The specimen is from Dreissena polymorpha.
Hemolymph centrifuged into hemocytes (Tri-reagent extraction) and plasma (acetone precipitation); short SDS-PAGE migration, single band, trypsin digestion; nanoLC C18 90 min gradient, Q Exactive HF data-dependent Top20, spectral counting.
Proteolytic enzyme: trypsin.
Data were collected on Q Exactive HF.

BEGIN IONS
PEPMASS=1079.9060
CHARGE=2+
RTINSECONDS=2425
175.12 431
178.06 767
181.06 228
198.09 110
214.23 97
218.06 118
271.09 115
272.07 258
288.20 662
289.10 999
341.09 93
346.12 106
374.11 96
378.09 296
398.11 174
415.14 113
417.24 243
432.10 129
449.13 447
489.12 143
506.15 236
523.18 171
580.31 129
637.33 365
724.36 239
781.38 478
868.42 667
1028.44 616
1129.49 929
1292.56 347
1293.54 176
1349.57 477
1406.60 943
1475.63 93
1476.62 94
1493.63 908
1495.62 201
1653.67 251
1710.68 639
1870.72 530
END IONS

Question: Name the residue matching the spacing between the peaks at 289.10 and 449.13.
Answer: The match is cysteine (C) with carbamidomethylation: gap 160.03, residue mass 160.03.

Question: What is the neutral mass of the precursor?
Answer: In daltons, 2157.797, from (m/z − 1.00728) × 2.

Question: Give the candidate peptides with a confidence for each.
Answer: C(cam)QC(cam)GC(cam)SGGYTC(cam)SGSGYEIR
Estimated probability: 99%

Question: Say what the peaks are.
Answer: 289.10: b2 | 1406.60: y13 | 1129.49: y10 | 1493.63: y14 | 868.42: y8 | 288.20: y2 | 1710.68: y16 | 1028.44: y9 | 1870.72: y17 | 781.38: y7 | 1349.57: y12 | 449.13: b3 | 175.12: y1 | 637.33: y5 | 1292.56: y11 | 378.09: internal C(cam)GC(cam) | 272.07: b2-NH3 | 1653.67: y15 | 417.24: y3 | 724.36: y6 | 506.15: b4 | 489.12: b4-NH3 | 580.31: y4 | 432.10: b3-NH3 | 218.06: internal C(cam)G | 271.09: b2-H2O | 346.12: internal QC(cam)G | 1475.63: y14-H2O